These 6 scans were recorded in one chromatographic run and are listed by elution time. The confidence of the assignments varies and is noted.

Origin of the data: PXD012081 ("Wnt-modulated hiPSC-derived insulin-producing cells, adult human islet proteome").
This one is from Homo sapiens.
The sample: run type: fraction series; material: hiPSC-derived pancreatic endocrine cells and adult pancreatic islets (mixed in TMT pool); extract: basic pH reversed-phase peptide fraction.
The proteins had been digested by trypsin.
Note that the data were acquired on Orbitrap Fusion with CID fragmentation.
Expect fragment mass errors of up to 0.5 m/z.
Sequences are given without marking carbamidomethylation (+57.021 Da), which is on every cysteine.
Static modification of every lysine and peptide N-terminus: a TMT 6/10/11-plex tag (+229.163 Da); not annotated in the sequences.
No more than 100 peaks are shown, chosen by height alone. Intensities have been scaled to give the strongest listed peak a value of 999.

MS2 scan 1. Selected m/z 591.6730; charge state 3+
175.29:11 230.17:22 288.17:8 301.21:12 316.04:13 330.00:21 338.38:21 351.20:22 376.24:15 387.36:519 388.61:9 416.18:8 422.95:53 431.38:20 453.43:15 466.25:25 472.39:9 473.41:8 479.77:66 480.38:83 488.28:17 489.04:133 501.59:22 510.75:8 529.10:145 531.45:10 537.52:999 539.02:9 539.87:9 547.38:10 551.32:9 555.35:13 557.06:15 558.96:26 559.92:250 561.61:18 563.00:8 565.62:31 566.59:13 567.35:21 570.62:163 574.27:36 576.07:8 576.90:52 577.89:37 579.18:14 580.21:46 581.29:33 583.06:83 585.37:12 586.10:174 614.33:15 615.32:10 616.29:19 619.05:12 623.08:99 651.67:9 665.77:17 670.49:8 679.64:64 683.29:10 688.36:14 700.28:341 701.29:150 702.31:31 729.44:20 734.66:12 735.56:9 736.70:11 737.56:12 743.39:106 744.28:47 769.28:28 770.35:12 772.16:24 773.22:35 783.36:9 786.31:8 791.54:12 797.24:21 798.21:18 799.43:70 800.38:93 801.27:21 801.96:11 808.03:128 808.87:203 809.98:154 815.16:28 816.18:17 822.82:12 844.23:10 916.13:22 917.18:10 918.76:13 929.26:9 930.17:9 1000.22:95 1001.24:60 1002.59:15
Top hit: AKDANN(+0.98)GNLQLR [95%]
Monoisotopic mass: 1771.9946 Da
Precursor mass error: +1.4 ppm
Matched intensity: 50%
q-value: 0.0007
Source protein: Lupus La protein (SSB, P05455)
Residues: 286-297
Protein's organism: Homo sapiens
Order taken from the database: A1-D3, A4-N5, L9-Q10
What each peak is: {"529.10": "y4+", "700.28": "y6+", "815.16": "y7+", "1000.22": "y9+", "773.22": "b3+", "387.36": "b3++", "479.77": "b5++", "537.52": "b6++", "565.62": "b7++", "623.08": "b8++", "743.39": "b10++", "800.38": "b11++", "701.29": "y6+ 13C", "816.18": "y7+ 13C", "1001.24": "y9+ 13C"}

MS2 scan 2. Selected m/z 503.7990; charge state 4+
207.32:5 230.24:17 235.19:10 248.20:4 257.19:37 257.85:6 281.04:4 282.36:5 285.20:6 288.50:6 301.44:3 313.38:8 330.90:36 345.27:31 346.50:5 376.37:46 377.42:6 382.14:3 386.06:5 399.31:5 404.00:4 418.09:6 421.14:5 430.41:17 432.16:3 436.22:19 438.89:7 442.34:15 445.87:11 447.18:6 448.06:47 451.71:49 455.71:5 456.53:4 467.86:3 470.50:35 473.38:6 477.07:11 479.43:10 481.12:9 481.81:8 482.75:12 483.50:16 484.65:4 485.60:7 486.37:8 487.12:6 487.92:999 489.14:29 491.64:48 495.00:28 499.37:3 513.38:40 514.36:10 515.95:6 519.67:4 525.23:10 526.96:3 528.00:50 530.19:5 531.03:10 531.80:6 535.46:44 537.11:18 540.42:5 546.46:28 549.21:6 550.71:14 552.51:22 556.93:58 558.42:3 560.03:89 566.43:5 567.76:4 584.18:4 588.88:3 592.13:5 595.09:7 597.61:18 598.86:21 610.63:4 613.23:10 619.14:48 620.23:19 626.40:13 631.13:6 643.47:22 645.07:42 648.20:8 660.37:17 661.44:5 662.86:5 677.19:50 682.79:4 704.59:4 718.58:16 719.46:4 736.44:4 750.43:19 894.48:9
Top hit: N(+0.98)GM(+15.99)VLKPHFHK [95%]
Monoisotopic mass: 2011.1646 Da
Precursor mass error: +1.2 ppm
Matched intensity: 19%
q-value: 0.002
Source protein: Large ribosomal subunit protein eL13 (RPL13, P26373)
Residues: 6-16
Protein's organism: Homo sapiens
Order taken from the database: G2-K6, P7-H8
What each peak is: {"376.37": "y1+", "513.38": "y2+", "257.19": "y2++", "330.90": "y3++", "448.06": "y5++", "556.93": "y10+++", "345.27": "b1+", "560.03": "b6++", "677.19": "b8++", "643.47": "y3-NH3+", "377.42": "y1+ 13C", "514.36": "y2+ 13C"}

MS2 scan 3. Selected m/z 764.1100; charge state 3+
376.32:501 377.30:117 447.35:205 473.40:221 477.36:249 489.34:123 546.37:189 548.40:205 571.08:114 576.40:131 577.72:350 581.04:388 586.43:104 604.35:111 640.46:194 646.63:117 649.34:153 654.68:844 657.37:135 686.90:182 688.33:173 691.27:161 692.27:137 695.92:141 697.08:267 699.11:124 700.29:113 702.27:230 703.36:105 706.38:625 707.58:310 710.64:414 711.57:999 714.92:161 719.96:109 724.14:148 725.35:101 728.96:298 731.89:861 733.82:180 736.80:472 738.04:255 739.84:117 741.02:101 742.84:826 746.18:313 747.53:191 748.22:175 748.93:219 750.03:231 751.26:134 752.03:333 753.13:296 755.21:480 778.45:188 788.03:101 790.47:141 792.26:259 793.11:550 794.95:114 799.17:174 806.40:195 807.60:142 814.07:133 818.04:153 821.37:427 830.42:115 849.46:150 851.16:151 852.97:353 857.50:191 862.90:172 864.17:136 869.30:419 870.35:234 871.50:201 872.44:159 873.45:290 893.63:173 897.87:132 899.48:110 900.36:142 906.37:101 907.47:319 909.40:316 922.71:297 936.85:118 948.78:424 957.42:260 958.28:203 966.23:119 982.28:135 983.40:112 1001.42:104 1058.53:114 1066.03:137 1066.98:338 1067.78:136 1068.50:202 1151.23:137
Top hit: RLHGLPEQFLYGTATK isolated at M+1 [98%]
Monoisotopic mass: 2288.3047 Da
Matched intensity: 24%
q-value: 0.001
Source protein: DNA topoisomerase 2-beta (TOP2B, Q02880)
Residues: 697-712
Protein's organism: Homo sapiens
Order taken from the database: R1-G4, P6-Q8
What each peak is: {"376.32": "y1+", "477.36": "y2+", "548.40": "y3+", "649.34": "y4+", "706.38": "y5+", "869.30": "y6+", "742.84": "y11++", "799.17": "y12++", "806.40": "b5+", "581.04": "b8++", "654.68": "b9++", "821.37": "b12++", "907.47": "b14++", "377.30": "y1+ 13C", "870.35": "y6+ 13C"}

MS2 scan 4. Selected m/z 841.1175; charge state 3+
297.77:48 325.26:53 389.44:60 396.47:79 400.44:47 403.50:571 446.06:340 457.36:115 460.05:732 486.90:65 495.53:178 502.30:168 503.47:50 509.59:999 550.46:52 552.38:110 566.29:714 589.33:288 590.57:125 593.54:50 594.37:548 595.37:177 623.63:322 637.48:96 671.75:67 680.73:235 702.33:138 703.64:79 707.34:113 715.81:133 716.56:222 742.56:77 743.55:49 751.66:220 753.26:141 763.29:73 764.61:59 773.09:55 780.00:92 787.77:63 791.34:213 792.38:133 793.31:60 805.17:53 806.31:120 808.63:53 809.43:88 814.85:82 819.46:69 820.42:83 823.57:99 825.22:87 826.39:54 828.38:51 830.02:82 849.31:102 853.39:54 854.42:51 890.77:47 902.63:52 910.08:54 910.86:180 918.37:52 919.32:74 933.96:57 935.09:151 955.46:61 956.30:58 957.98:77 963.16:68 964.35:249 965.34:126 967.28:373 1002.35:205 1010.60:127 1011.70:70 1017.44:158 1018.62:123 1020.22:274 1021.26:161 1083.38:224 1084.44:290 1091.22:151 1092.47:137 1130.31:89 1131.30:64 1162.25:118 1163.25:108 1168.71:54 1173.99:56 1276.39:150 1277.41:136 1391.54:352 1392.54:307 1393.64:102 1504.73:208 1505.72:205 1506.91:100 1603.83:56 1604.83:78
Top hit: VAGHPNIVIN(+0.98)NAAGNFISPTER [65%]; alternatively VAGHPN(+0.98)IVINNAAGNFISPTER [20%]; alternatively VAGHPNIVINN(+0.98)AAGNFISPTER [15%]
The doubt is over which residue is modified.
Source protein: 2,4-dienoyl-CoA reductase [(3E)-enoyl-CoA-producing], mitochondrial (DECR1, Q16698)
Residues: 134-155
Protein's organism: Homo sapiens
What each peak is, assuming the first: {"502.30": "y4+", "589.33": "y5+", "702.33": "y6+", "849.31": "y7+", "1391.54": "y13+", "1504.73": "y14+", "753.26": "y14++", "1603.83": "y15+", "964.35": "y18++", "457.36": "b3+", "594.37": "b4+", "297.77": "b4++", "403.50": "b6++", "460.05": "b7++", "509.59": "b8++", "566.29": "b9++", "623.63": "b10++", "680.73": "b11++", "715.81": "b12++", "751.66": "b13++", "780.00": "b14++", "910.86": "b16++", "967.28": "b17++", "1010.60": "b18++", "955.46": "y18-H2O++", "742.56": "b13-H2O++", "957.98": "b17-H2O++", "503.47": "y4+ 13C", "595.37": "b4+ 13C", "1392.54": "y13+ 13C", "1505.72": "y14+ 13C"}

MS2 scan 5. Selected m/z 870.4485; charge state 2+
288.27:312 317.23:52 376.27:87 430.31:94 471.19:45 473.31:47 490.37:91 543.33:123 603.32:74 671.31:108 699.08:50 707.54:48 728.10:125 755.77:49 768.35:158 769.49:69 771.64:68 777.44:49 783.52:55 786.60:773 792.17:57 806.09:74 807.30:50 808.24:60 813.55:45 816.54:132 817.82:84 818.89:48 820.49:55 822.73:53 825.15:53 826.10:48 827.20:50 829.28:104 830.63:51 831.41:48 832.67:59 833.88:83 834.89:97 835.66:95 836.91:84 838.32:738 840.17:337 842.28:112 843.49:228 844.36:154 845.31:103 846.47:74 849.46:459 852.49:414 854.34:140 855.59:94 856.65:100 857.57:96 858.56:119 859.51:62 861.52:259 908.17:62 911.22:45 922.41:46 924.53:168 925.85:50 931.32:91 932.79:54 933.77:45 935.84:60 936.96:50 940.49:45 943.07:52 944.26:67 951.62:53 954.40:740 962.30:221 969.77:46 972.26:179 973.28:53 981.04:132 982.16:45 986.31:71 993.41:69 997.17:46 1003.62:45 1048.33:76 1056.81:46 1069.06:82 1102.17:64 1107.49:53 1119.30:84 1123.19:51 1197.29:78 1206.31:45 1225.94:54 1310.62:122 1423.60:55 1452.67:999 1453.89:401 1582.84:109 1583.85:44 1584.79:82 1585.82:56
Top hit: SLLQDGEFSMDLR [99%]
Monoisotopic mass: 1738.8763 Da
Precursor mass error: +3.5 ppm
Matched intensity: 34%
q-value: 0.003
Source protein: Profilin-1 (PFN1, P07737)
Residues: 77-89
Protein's organism: Homo sapiens
Termini: one end was not made by the enzyme
Order taken from the database: F8-D11, L12-R13
What each peak is: {"288.27": "y2+", "768.35": "y6+", "954.40": "y8+", "1310.62": "y11+", "1423.60": "y12+", "317.23": "b1+", "430.31": "b2+", "543.33": "b3+", "671.31": "b4+", "786.60": "b5+", "843.49": "b6+", "1452.67": "b11+", "603.32": "y5-H2O+", "861.52": "precursor-H2O++", "844.36": "b6+ 13C"}

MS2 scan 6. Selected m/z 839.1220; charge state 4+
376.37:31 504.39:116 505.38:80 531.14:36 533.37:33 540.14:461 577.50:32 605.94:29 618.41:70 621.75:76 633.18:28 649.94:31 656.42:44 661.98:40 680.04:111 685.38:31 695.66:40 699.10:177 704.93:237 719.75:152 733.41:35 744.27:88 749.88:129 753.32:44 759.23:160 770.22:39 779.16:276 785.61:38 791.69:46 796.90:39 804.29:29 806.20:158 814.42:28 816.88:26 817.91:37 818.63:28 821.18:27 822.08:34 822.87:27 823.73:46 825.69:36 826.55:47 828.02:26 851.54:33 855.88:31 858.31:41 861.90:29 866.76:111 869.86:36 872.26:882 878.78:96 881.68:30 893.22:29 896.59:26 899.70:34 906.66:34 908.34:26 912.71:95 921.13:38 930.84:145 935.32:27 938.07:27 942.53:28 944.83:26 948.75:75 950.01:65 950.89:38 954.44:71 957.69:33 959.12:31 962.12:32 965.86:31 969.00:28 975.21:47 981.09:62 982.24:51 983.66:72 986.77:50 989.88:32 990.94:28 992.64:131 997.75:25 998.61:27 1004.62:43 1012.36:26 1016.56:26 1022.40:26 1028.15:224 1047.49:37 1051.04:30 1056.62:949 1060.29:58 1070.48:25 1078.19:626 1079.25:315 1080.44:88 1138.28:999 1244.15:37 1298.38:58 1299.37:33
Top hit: TRDGSDYEGWCWPGSAGYPDFTNPTMR isolated at M+1 [99%]
Monoisotopic mass: 3351.4553 Da
Matched intensity: 49%
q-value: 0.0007
Source protein: Neutral alpha-glucosidase AB (GANAB, Q14697)
Residues: 492-518
Protein's organism: Homo sapiens
Order taken from the database: T1-W10, P13-S15, P19-D20, P24-R27
What each peak is: {"504.39": "y4+", "618.41": "y5+", "719.75": "y6+", "866.76": "y7+", "540.14": "y9++", "806.20": "y15++", "699.10": "b10++", "779.16": "b11++", "872.26": "b12++", "992.64": "b15++", "1028.15": "b16++", "1056.62": "b17++", "1138.28": "b18++"}